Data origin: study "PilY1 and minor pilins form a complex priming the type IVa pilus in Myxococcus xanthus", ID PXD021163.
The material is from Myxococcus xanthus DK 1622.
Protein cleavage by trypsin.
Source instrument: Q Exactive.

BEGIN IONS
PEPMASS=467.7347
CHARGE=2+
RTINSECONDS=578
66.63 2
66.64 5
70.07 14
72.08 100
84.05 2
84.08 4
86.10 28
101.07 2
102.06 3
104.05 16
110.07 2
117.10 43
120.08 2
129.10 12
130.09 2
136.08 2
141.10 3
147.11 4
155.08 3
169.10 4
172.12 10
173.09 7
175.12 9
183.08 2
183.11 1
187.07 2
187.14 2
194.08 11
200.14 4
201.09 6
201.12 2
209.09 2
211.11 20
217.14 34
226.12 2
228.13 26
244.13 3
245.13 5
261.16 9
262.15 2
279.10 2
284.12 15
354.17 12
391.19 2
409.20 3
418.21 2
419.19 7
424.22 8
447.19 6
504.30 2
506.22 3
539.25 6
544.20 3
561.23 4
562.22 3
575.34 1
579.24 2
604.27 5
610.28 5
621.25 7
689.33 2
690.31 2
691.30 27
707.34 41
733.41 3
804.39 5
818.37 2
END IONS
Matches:
- VQPADYNK [99%]
Theoretical neutral mass: 933.4556 Da
Matched intensity: 55%
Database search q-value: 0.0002
Protein: Peptidyl-dipeptidase A (MXAN_3581, Q1D6F2)
Species: Myxococcus xanthus
Order taken from the database: none
Peak identities: 72.08 V immonium, 707.34 y6, 228.13 b2, 211.11 b2-NH3, 284.12 internal-PAD, 70.07 P immonium, 129.10 y1-H2O, 354.17 y6++, 261.16 y2, 424.22 y3, 447.19 internal-PADY, 539.25 y4, 610.28 y5, 84.08 K-NH3 immonium, 147.11 y1, 200.14 a2, 561.23 internal-PADYN, 169.10 internal-PA, 141.10 internal-PA-CO, 244.13 y2-NH3, 409.20 y7-H2O++, 84.05 Q-NH3 immonium, 136.08 Y immonium, 690.31 y6-NH3, 418.21 y7++, 226.12 internal-QP, 101.07 Q immonium, 279.10 internal-DY, 130.09 y1-NH3, 689.33 y6-H2O, 187.07 internal-AD, 818.37 y7-NH3